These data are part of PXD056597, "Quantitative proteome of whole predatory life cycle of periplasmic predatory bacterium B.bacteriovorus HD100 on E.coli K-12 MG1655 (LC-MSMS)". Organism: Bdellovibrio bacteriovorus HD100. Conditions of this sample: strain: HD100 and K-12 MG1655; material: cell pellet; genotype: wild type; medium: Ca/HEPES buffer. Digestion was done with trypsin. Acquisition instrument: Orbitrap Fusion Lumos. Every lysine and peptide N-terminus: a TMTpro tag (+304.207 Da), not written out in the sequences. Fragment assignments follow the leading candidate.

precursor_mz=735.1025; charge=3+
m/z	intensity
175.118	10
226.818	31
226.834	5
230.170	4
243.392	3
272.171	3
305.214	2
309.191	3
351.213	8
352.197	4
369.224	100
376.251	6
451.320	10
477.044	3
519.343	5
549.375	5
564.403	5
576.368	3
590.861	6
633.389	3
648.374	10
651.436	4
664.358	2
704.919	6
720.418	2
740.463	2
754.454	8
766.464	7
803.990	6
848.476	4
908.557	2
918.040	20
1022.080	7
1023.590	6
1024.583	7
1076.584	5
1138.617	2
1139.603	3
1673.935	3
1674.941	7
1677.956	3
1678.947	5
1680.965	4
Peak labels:
m/z 175.12: y1
m/z 272.17: y2
m/z 369.22: y3
m/z 908.56: y8
m/z 1023.59: y9
m/z 1138.62: y10
m/z 376.25: b1
m/z 576.37: b3
m/z 633.39: b4
m/z 590.86: b6^2+
m/z 648.37: b7^2+
m/z 704.92: b8^2+
m/z 754.45: b9^2+
m/z 803.99: b10^2+
m/z 918.04: b12^2+
m/z 351.21: y3-18
m/z 352.20: y3-17
m/z 305.21: cleaved tag
Top candidate: ASIGKDDLVVLDPPR
Probability: 99%
PTMs: only the fixed ones
Precursor error: -0.6 ppm
Matched intensity: 59%
Backbone bonds with an ion: 12 of 14
Protein match: Uncharacterized RNA methyltransferase Bd3828 (Bd3828, Q6MGU3)
Protein positions: 305-319
Organism: Bdellovibrio bacteriovorus